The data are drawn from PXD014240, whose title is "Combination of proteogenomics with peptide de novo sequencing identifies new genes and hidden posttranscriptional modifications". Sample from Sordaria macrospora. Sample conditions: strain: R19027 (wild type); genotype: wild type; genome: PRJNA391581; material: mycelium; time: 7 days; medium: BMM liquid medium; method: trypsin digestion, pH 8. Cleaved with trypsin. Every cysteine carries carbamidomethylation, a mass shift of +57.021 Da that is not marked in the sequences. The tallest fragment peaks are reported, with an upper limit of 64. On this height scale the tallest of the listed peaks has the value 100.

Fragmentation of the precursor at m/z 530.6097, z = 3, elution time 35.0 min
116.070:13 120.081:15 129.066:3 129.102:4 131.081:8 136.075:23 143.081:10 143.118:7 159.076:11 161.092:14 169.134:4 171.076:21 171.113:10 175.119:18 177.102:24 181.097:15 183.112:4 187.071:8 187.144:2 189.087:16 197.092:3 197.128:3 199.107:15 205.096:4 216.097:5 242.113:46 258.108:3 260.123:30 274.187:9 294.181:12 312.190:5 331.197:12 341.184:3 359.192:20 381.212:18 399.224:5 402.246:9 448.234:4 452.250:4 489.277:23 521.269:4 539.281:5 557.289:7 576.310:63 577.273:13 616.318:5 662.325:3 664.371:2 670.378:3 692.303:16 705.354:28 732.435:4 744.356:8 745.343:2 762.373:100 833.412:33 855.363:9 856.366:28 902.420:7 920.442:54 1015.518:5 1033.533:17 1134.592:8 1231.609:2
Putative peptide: STAVPTLSAGESSQVR (high)
Modifications: none
Mass error: +1.0 ppm
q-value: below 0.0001
Peak identities: internal-AG = 129.07, internal-SA-CO = 131.08, internal-AV-CO = 143.12, internal-SA = 159.08, a(2) = 161.09, internal-VP-CO = 169.13, b(2)-H2O = 171.08, internal-AV = 171.11, y(1) = 175.12, internal-PT-H2O = 181.10, internal-GE = 187.07, b(2) = 189.09, internal-VP = 197.13, internal-PT = 199.11, internal-SQ = 216.10, b(3)-H2O = 242.11, internal-AGE = 258.11, b(3) = 260.12, y(2) = 274.19, internal-PTL-H2O = 294.18, internal-PTL = 312.19, a(4) = 331.20, b(4)-H2O = 341.18, b(4) = 359.19, internal-PTLS = 399.22, y(3) = 402.25, y(4) = 489.28, b(6)-H2O = 539.28, b(6) = 557.29, y(5) = 576.31, y(12)²⁺ = 616.32, b(7) = 670.38, y(6) = 705.35, y(7)-H2O = 744.36, y(7)-NH3 = 745.34, y(7) = 762.37, y(8) = 833.41, y(9) = 920.44, y(10)-H2O = 1015.52, y(10) = 1033.53